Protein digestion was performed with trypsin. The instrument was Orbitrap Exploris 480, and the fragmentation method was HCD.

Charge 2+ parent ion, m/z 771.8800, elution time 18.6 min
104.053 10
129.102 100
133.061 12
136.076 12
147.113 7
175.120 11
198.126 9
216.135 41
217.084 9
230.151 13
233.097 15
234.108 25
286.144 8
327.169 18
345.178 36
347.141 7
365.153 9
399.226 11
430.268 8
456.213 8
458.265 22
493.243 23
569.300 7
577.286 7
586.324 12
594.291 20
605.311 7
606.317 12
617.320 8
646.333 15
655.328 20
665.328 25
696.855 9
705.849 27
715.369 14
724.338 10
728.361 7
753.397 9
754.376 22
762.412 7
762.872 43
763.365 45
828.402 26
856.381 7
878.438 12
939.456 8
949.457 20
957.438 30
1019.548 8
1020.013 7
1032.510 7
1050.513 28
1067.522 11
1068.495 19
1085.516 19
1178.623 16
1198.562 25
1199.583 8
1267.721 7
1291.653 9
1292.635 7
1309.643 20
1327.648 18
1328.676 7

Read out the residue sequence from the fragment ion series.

The precursor at m/z 771.8800, charge 2+, has a neutral mass of 1541.745 Da.

y ladder (C-terminus first), start = water + proton (19.018):
y1 133.061: +114.043 = N
y2 234.108: +101.047 = T
y3 365.153: +131.045 = M
y4 493.243: +128.090 = K
y5 594.291: +101.048 = T
y6 665.328: +71.037 = A
y7 828.402: +163.074 = Y
y8 957.438: +129.036 = E
y10 1198.562: +241.124 = a gap (could be L/I + Q, in either order)
Step from the last y ion to MH+: 344.19 = residues left unassigned

Take a proton (1.007) as the start and read the b series from the N-terminus:
b2 216.135: +215.128 = a gap (could be K + S, in either order)
b3 345.178: +129.043 = E
b4 458.265: +113.087 = L/I
b5 586.324: +128.059 = Q
b6 715.369: +129.045 = E
b7 878.438: +163.069 = Y
b8 949.457: +71.019 = A
b9 1050.513: +101.056 = T
b10 1178.623: +128.110 = K
Difference between MH+ less water and the last b ion: 346.12 = residues left unassigned

What the steps support is [215.128 Da]ELQEYATKMTN; they leave the rest open. Mass does not tell L from I, so L stands for either.

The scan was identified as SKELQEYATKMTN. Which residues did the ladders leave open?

Gap 215.128 -> SK (215.127)
Its calculated mass is 1541.740 Da, and the precursor gives 1541.745.

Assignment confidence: 0.99
Peak identities: 133.06 -> y1, 234.11 -> y2, 365.15 -> y3, 493.24 -> y4, 594.29 -> y5, 665.33 -> y6, 828.40 -> y7, 957.44 -> y8, 1198.56 -> y10, 728.36 -> y12^2, 216.14 -> b2, 345.18 -> b3, 458.27 -> b4, 586.32 -> b5, 715.37 -> b6, 878.44 -> b7, 949.46 -> b8, 1050.51 -> b9, 1178.62 -> b10, 1309.64 -> b11, 655.33 -> b11^2, 705.85 -> b12^2, 217.08 -> y2-NH3, 347.14 -> y3-H2O, 198.13 -> b2-H2O, 327.17 -> b3-H2O, 569.30 -> b5-NH3, 1032.51 -> b9-H2O, 1291.65 -> b11-H2O, 1292.64 -> b11-NH3, 646.33 -> b11-H2O^2, 696.86 -> b12-H2O^2, 430.27 -> a4, 762.87 -> p-H2O^2, 763.37 -> p-NH3^2, 230.15 -> int TK, 233.10 -> int MT, 104.05 -> M immonium, 136.08 -> Y immonium